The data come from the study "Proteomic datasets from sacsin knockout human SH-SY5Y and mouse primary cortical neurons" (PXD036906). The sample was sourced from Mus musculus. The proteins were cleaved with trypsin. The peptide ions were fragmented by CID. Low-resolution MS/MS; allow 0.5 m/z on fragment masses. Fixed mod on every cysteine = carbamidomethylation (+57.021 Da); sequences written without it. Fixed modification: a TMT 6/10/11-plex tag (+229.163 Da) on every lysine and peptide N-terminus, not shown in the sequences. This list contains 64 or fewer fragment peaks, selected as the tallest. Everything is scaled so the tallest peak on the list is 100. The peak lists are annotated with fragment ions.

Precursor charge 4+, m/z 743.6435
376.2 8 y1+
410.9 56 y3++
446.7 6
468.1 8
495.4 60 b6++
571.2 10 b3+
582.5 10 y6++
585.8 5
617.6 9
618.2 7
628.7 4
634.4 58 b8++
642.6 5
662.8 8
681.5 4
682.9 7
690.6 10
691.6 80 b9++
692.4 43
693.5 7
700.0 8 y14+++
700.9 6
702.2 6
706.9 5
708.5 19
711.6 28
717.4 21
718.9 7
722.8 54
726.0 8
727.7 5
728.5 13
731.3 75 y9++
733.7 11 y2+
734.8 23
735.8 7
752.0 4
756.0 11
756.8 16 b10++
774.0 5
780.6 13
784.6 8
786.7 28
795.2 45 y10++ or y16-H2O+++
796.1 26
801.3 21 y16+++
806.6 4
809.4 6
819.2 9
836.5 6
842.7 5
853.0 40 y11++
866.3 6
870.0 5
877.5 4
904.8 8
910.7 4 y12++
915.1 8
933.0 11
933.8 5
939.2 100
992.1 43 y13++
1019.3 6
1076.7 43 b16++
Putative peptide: LLDRFDYDDEPEAVEDSKK, probability 0.99
Mods: only the fixed ones
Molecular formula: C123[13C]12H210N27[15N]3O44
Intensity explained: 49%
Protein: SR-related and CTD-associated factor 4 (Scaf4, Q7TSH6)
Location: 251-269
Taxon: Mus musculus
Measured neutral mass: 2970.545 Da